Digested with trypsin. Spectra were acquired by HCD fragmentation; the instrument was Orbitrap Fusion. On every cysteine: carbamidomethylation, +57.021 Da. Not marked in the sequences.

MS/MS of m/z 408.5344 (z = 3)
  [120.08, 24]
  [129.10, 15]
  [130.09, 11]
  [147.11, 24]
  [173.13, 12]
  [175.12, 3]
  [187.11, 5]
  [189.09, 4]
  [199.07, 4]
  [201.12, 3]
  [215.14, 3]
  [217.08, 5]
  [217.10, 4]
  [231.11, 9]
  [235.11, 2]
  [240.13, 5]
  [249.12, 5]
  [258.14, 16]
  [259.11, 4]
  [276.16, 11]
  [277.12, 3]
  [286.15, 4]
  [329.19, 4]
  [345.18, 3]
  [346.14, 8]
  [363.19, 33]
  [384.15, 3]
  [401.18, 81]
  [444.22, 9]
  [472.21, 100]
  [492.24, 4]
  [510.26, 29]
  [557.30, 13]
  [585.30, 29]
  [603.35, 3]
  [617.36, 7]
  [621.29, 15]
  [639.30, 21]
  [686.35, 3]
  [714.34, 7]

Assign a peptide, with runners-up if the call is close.
REDALEFSEK (99%)

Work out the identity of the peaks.
120.08 is immonium F, 129.10 is y1-H2O, 130.09 is y1-NH3, 147.11 is y1, 189.09 is internal-SE-CO, 199.07 is internal-SE-H2O, 217.08 is internal-SE, 217.10 is internal-FS-H2O, 235.11 is internal-FS, 249.12 is internal-EF-CO, 258.14 is y2-H2O, 259.11 is internal-EF-H2O, 276.16 is y2, 277.12 is internal-EF, 286.15 is b2, 345.18 is y3-H2O, 363.19 is y3, 384.15 is b3-NH3, 401.18 is b3, 444.22 is a4, 472.21 is b4, 492.24 is y4-H2O, 510.26 is y4, 557.30 is a5, 585.30 is b5, 621.29 is y5-H2O, 639.30 is y5, 686.35 is a6, 714.34 is b6